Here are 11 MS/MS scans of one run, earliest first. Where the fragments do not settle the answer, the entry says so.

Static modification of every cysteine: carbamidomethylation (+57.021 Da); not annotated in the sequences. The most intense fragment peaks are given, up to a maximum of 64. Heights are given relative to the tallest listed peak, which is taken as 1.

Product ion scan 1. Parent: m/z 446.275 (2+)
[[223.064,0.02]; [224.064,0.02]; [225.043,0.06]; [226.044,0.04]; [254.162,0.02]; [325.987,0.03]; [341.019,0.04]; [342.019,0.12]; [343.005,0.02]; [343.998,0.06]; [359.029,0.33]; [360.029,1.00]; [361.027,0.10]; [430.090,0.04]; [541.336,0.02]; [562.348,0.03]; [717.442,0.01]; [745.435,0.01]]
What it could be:
1. RPPPPK(lac)K (40%)
Peak annotations:
[[223.064,0.02] "unassigned"; [224.064,0.02] "unassigned"; [225.043,0.06] "unassigned"; [226.044,0.04] "unassigned"; [254.162,0.02] "b(2)"; [325.987,0.03] "unassigned"; [341.019,0.04] "unassigned"; [342.019,0.12] "unassigned"; [343.005,0.02] "unassigned"; [343.998,0.06] "unassigned"; [359.029,0.33] "unassigned"; [360.029,1.00] "unassigned"; [361.027,0.10] "unassigned"; [430.090,0.04] "unassigned"; [541.336,0.02] "y(4)"; [562.348,0.03] "unassigned"; [717.442,0.01] "a(6)"; [745.435,0.01] "b(6)"]

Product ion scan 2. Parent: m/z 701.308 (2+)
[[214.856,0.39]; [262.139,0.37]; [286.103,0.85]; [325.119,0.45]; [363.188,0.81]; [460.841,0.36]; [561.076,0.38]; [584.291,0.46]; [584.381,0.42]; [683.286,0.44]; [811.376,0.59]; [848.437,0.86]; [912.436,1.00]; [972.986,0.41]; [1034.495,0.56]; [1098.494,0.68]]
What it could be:
1. SSEGETM(ox)TK(lac)TDK (40%)
Peak annotations:
[[214.856,0.39] "unassigned"; [262.139,0.37] "y(2)"; [286.103,0.85] "b(3)-18"; [325.119,0.45] "unassigned"; [363.188,0.81] "y(3)"; [460.841,0.36] "unassigned"; [561.076,0.38] "unassigned"; [584.291,0.46] "unassigned"; [584.381,0.42] "unassigned"; [683.286,0.44] "unassigned"; [811.376,0.59] "y(6)"; [848.437,0.86] "y(7)-64"; [912.436,1.00] "y(7)"; [972.986,0.41] "unassigned"; [1034.495,0.56] "y(9)-64"; [1098.494,0.68] "y(9)"]

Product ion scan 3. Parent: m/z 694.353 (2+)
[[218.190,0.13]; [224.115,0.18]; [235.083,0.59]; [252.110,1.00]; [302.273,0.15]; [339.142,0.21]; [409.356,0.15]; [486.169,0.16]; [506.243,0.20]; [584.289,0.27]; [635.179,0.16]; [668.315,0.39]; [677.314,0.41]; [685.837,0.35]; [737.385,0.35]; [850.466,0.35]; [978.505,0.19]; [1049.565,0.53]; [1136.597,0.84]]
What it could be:
1. NHSAQLSSK(lac)TSR (35%)
Peak annotations:
[[218.190,0.13] "unassigned"; [224.115,0.18] "a(2)"; [235.083,0.59] "b(2)-17"; [252.110,1.00] "b(2)"; [302.273,0.15] "unassigned"; [339.142,0.21] "b(3)"; [409.356,0.15] "unassigned"; [486.169,0.16] "unassigned"; [506.243,0.20] "unassigned"; [584.289,0.27] "unassigned"; [635.179,0.16] "unassigned"; [668.315,0.39] "unassigned"; [677.314,0.41] "unassigned"; [685.837,0.35] "prec-17^2"; [737.385,0.35] "y(6)"; [850.466,0.35] "y(7)"; [978.505,0.19] "unassigned"; [1049.565,0.53] "y(9)"; [1136.597,0.84] "y(10)"]

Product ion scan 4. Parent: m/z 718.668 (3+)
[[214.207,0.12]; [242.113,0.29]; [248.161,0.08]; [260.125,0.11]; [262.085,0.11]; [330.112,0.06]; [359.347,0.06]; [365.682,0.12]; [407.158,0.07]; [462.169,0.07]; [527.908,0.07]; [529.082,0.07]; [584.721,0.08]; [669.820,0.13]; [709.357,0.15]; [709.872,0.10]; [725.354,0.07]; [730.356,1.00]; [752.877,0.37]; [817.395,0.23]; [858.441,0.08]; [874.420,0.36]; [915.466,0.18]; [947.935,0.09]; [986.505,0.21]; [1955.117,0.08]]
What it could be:
1. STAM(ox)NESSSGK(lac)AGKPPCGATK (85%)
Modifications: oxidation on M4 and lactylation on K11
Elemental formula: C85H144N26O35S2
Matched intensity: 79%
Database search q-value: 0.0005
Organism: Homo sapiens
Peak annotations:
[[214.207,0.12] "unassigned"; [242.113,0.29] "b(3)-18"; [248.161,0.08] "y(2)"; [260.125,0.11] "b(3)"; [262.085,0.11] "internal-M(ox)N"; [330.112,0.06] "unassigned"; [359.347,0.06] "unassigned"; [365.682,0.12] "y(7)^2"; [407.158,0.07] "b(4)"; [462.169,0.07] "unassigned"; [527.908,0.07] "unassigned"; [529.082,0.07] "unassigned"; [584.721,0.08] "unassigned"; [669.820,0.13] "unassigned"; [709.357,0.15] "y(14)^2"; [709.872,0.10] "unassigned"; [725.354,0.07] "unassigned"; [730.356,1.00] "y(7)"; [752.877,0.37] "y(15)^2"; [817.395,0.23] "y(16)^2"; [858.441,0.08] "y(8)"; [874.420,0.36] "y(17)^2"; [915.466,0.18] "y(9)"; [947.935,0.09] "y(18)^2"; [986.505,0.21] "y(10)"; [1955.117,0.08] "unassigned"]

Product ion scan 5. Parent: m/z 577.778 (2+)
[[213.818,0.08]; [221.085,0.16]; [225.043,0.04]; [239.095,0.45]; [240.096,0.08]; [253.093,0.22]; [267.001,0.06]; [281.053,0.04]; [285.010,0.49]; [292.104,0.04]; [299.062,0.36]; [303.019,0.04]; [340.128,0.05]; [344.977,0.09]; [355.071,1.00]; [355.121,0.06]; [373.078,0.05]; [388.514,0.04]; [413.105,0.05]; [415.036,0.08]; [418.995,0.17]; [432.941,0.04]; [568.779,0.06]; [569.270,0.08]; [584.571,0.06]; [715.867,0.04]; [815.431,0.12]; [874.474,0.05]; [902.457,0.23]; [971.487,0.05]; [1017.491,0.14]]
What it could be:
1. HDSPEDVK(lac)R (40%)
Peak annotations:
[[213.818,0.08] "unassigned"; [221.085,0.16] "unassigned"; [225.043,0.04] "unassigned"; [239.095,0.45] "unassigned"; [240.096,0.08] "unassigned"; [253.093,0.22] "b(2)"; [267.001,0.06] "unassigned"; [281.053,0.04] "unassigned"; [285.010,0.49] "unassigned"; [292.104,0.04] "unassigned"; [299.062,0.36] "unassigned"; [303.019,0.04] "unassigned"; [340.128,0.05] "b(3)"; [344.977,0.09] "unassigned"; [355.071,1.00] "unassigned"; [355.121,0.06] "unassigned"; [373.078,0.05] "unassigned"; [388.514,0.04] "unassigned"; [413.105,0.05] "unassigned"; [415.036,0.08] "unassigned"; [418.995,0.17] "unassigned"; [432.941,0.04] "unassigned"; [568.779,0.06] "prec-18^2"; [569.270,0.08] "prec-17^2"; [584.571,0.06] "unassigned"; [715.867,0.04] "unassigned"; [815.431,0.12] "y(6)"; [874.474,0.05] "unassigned"; [902.457,0.23] "y(7)"; [971.487,0.05] "unassigned"; [1017.491,0.14] "y(8)"]

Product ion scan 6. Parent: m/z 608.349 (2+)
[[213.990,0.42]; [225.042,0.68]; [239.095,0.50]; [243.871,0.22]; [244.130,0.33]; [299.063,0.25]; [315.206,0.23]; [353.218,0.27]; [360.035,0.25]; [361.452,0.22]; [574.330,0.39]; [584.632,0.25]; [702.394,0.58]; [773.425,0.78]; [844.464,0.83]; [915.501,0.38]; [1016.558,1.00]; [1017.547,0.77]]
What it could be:
1. VVTAAAQAK(lac)QR with an M+1 precursor (90%)
Modifications: lactylation on K9
Elemental formula: C51H91N17O17
Matched intensity: 55%
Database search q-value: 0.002
Organism: Homo sapiens
Peak annotations:
[[213.990,0.42] "unassigned"; [225.042,0.68] "unassigned"; [239.095,0.50] "unassigned"; [243.871,0.22] "unassigned"; [244.130,0.33] "internal-TAA"; [299.063,0.25] "unassigned"; [315.206,0.23] "unassigned"; [353.218,0.27] "b(4)-18"; [360.035,0.25] "unassigned"; [361.452,0.22] "unassigned"; [574.330,0.39] "y(4)"; [584.632,0.25] "unassigned"; [702.394,0.58] "y(5)"; [773.425,0.78] "y(6)"; [844.464,0.83] "y(7)"; [915.501,0.38] "y(8)"; [1016.558,1.00] "y(9)"; [1017.547,0.77] "unassigned"]

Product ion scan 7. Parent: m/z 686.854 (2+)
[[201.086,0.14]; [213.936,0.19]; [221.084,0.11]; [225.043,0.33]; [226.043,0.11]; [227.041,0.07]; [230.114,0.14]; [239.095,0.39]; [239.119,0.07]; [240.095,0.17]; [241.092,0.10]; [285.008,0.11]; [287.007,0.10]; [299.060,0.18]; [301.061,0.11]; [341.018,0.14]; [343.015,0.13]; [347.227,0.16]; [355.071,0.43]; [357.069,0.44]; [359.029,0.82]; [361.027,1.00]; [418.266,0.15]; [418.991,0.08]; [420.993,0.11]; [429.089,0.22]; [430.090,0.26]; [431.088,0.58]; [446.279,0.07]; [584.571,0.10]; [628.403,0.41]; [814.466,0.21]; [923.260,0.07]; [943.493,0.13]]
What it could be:
1. AETQEGEPIAK(lac)K (80%)
2. AETQEGEPIAKK(lac) (10%)
The fragments leave the site open.
Organism: Homo sapiens
Peak annotations (first sequence):
[[201.086,0.14] "b(2)"; [213.936,0.19] "unassigned"; [221.084,0.11] "unassigned"; [225.043,0.33] "unassigned"; [226.043,0.11] "unassigned"; [227.041,0.07] "unassigned"; [230.114,0.14] "unassigned"; [239.095,0.39] "unassigned"; [239.119,0.07] "unassigned"; [240.095,0.17] "unassigned"; [241.092,0.10] "unassigned"; [285.008,0.11] "unassigned"; [287.007,0.10] "unassigned"; [299.060,0.18] "unassigned"; [301.061,0.11] "unassigned"; [341.018,0.14] "unassigned"; [343.015,0.13] "unassigned"; [347.227,0.16] "y(2)"; [355.071,0.43] "unassigned"; [357.069,0.44] "unassigned"; [359.029,0.82] "unassigned"; [361.027,1.00] "unassigned"; [418.266,0.15] "y(3)"; [418.991,0.08] "unassigned"; [420.993,0.11] "unassigned"; [429.089,0.22] "unassigned"; [430.090,0.26] "unassigned"; [431.088,0.58] "unassigned"; [446.279,0.07] "unassigned"; [584.571,0.10] "unassigned"; [628.403,0.41] "y(5)"; [814.466,0.21] "y(7)"; [923.260,0.07] "unassigned"; [943.493,0.13] "unassigned"]

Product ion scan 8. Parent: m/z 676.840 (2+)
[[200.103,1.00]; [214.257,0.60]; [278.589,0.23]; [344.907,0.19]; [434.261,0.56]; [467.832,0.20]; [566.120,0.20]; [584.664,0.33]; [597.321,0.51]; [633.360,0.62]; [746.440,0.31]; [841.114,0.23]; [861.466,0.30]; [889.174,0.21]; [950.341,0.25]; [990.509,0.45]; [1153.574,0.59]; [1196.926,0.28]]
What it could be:
1. AQYEDIAQK(lac)SK (85%)
Modifications: lactylation on K9
Elemental formula: C58H93N15O22
Matched intensity: 54%
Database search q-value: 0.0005
Organism: Homo sapiens
Peak annotations:
[[200.103,1.00] "b(2)"; [214.257,0.60] "unassigned"; [278.589,0.23] "unassigned"; [344.907,0.19] "unassigned"; [434.261,0.56] "y(3)"; [467.832,0.20] "unassigned"; [566.120,0.20] "unassigned"; [584.664,0.33] "unassigned"; [597.321,0.51] "unassigned"; [633.360,0.62] "y(5)"; [746.440,0.31] "y(6)"; [841.114,0.23] "unassigned"; [861.466,0.30] "y(7)"; [889.174,0.21] "unassigned"; [950.341,0.25] "unassigned"; [990.509,0.45] "y(8)"; [1153.574,0.59] "y(9)"; [1196.926,0.28] "unassigned"]

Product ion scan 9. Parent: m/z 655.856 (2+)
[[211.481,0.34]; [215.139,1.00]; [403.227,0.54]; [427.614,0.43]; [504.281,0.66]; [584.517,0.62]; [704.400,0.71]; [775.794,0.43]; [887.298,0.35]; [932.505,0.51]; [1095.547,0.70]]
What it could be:
1. TLYDLK(lac)TQAGK with an M+1 precursor (90%)
Modifications: lactylation on K6
Elemental formula: C58H96N14O20
Matched intensity: 66%
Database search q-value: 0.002
Organism: Homo sapiens
Peak annotations:
[[211.481,0.34] "unassigned"; [215.139,1.00] "b(2)"; [403.227,0.54] "y(4)"; [427.614,0.43] "unassigned"; [504.281,0.66] "y(5)"; [584.517,0.62] "unassigned"; [704.400,0.71] "y(6)"; [775.794,0.43] "unassigned"; [887.298,0.35] "unassigned"; [932.505,0.51] "y(8)"; [1095.547,0.70] "y(9)"]

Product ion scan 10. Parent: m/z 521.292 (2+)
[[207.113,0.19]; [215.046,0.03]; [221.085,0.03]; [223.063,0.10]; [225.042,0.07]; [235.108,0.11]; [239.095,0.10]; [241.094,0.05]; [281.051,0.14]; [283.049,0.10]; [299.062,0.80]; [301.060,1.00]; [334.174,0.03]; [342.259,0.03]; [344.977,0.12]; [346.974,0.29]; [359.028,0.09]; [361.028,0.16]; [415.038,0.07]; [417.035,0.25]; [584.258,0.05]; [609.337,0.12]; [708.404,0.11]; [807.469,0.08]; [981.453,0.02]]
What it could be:
1. SFVVSK(lac)FR (35%)
Peak annotations:
[[207.113,0.19] "a(2)"; [215.046,0.03] "unassigned"; [221.085,0.03] "unassigned"; [223.063,0.10] "unassigned"; [225.042,0.07] "unassigned"; [235.108,0.11] "b(2)"; [239.095,0.10] "unassigned"; [241.094,0.05] "unassigned"; [281.051,0.14] "unassigned"; [283.049,0.10] "unassigned"; [299.062,0.80] "unassigned"; [301.060,1.00] "unassigned"; [334.174,0.03] "b(3)"; [342.259,0.03] "unassigned"; [344.977,0.12] "unassigned"; [346.974,0.29] "unassigned"; [359.028,0.09] "unassigned"; [361.028,0.16] "unassigned"; [415.038,0.07] "unassigned"; [417.035,0.25] "unassigned"; [584.258,0.05] "unassigned"; [609.337,0.12] "y(4)"; [708.404,0.11] "y(5)"; [807.469,0.08] "y(6)"; [981.453,0.02] "unassigned"]

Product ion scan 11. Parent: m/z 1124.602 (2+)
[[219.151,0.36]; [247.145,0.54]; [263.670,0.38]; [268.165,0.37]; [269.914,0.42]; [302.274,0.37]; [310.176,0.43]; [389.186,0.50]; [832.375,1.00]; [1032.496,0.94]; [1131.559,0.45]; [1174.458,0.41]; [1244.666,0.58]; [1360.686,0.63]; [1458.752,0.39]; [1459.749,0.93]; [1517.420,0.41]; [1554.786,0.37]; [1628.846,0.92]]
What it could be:
1. VFSATLGLVDIVK(lac)GTNSYYK with an M+1 precursor (40%)
Peak annotations:
[[219.151,0.36] "a(2)"; [247.145,0.54] "b(2)"; [263.670,0.38] "unassigned"; [268.165,0.37] "unassigned"; [269.914,0.42] "unassigned"; [302.274,0.37] "unassigned"; [310.176,0.43] "y(2)"; [389.186,0.50] "unassigned"; [832.375,1.00] "y(7)"; [1032.496,0.94] "y(8)"; [1131.559,0.45] "y(9)"; [1174.458,0.41] "unassigned"; [1244.666,0.58] "y(10)"; [1360.686,0.63] "unassigned"; [1458.752,0.39] "y(12)"; [1459.749,0.93] "y(12) 13C"; [1517.420,0.41] "unassigned"; [1554.786,0.37] "y(13)-17"; [1628.846,0.92] "y(14)"]

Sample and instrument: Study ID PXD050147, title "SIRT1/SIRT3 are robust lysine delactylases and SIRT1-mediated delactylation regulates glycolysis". Organism: Homo sapiens. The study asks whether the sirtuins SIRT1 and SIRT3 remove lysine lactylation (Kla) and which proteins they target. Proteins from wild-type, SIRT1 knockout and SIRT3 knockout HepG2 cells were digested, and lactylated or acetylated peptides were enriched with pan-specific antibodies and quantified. enzyme=trypsin. MS instrument: Q Exactive HF | fragmentation: HCD.